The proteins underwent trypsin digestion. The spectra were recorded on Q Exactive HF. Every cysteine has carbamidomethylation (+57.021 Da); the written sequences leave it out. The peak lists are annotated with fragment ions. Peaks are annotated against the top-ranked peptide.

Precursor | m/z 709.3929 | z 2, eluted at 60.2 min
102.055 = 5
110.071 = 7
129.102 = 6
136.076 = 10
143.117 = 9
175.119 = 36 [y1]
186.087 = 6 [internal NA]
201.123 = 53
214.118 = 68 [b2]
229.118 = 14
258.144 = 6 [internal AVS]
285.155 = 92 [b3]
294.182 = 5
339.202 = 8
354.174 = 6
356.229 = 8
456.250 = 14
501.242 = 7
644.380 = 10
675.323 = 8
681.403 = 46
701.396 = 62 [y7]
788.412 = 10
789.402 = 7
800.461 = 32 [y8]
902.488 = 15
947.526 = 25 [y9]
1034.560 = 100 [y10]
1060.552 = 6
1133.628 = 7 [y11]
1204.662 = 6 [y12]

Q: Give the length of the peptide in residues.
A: The peptide is 14 residues long.

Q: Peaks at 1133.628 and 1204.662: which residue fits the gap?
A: Taking the difference yields 71.034, in agreement with alanine (A), residue mass 71.037.

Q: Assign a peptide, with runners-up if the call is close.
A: VNAVSFVGSTPIAR [almost certain, 99%]